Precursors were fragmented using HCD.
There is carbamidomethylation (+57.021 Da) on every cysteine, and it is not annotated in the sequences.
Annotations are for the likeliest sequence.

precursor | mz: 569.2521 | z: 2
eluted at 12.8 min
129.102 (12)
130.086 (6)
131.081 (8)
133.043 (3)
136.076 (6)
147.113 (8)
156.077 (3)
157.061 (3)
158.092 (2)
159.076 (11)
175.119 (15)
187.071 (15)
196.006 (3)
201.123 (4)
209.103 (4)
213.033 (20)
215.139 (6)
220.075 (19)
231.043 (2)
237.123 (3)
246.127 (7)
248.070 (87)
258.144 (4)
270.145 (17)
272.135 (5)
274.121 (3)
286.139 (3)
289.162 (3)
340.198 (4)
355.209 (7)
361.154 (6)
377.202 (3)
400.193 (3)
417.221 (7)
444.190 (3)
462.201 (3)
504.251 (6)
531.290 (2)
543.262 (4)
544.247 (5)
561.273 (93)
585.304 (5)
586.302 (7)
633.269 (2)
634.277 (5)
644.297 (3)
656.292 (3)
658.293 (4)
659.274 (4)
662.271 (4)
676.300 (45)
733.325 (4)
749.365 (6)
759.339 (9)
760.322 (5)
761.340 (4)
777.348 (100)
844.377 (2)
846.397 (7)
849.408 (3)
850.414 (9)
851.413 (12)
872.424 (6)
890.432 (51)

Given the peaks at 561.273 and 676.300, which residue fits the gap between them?
It works out to 115.027, which fits asparagine (N) with deamidation (residue mass 115.027).

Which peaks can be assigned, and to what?
immonium C(cam) = 133.043 | y_1-NH3 = 158.092 | y_1 = 175.119 | int IT = 215.139 | a_2 = 220.075 | int CI-CO = 246.127 | b_2 = 248.070 | y_2-NH3 = 272.135 | int CI = 274.121 | y_2 = 289.162 | b_3 = 361.154 | y_4-NH3 = 400.193 | y_4 = 417.221 | b_4-H2O = 444.190 | b_4 = 462.201 | y_5 = 504.251 | y_6-H2O = 543.262 | y_6-NH3 = 544.247 | y_6 = 561.273 | y_7-H2O = 658.293 | y_7-NH3 = 659.274 | y_7 = 676.300 | y_8-H2O = 759.339 | y_8-NH3 = 760.322 | y_8 = 777.348 | y_9-H2O = 872.424 | y_9 = 890.432

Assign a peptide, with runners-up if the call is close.
SCITN[Deamidated]GSGANR
How sure: 0.99
Other candidates: none close

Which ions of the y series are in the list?
y1, y2, y4, y5, y6, y7, y8 and y9.

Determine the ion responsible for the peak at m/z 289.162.
Ion: y_2. m/z: 289.162. Corresponds to the last 2 residues (NR), charge 1+.

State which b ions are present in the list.
b2, b3 and b4.